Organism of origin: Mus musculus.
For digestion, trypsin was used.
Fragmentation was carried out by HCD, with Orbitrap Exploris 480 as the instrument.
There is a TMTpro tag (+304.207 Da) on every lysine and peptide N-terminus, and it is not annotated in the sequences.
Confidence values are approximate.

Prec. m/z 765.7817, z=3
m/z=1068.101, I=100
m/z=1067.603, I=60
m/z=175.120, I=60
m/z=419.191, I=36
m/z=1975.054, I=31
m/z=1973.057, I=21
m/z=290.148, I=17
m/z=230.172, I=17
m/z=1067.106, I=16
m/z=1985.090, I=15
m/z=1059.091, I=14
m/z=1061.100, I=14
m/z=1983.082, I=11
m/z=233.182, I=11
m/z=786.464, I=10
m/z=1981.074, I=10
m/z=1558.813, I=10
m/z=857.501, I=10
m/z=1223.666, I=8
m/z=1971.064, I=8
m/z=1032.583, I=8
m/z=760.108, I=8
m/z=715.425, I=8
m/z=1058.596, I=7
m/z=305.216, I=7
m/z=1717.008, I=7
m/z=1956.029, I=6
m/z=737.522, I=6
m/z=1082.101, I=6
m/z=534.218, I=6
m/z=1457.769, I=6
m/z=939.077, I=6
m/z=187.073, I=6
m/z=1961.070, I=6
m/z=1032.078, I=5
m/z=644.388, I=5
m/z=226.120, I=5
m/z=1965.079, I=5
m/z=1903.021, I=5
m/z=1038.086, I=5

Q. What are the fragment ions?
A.
mz,ion
175.120,y1
290.148,y2
419.191,y3
534.218,y4
1223.666,y8
1457.769,y10
1558.813,y11
737.522,b1
939.077,b9^2
760.108,prec-NH3^3
305.216,intact tag

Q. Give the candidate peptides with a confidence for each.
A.
#1 KTSFGSLKDEDR, probability 99%

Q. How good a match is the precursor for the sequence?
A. theoretical_mz=765.7757; error=+7.9 ppm.

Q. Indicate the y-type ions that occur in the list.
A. y1, y2, y3, y4, y8, y10 and y11.

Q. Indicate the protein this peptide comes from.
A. NADH dehydrogenase [ubiquinone] flavoprotein 1, mitochondrial (Ndufv1, Q91YT0), residues 29 to 40.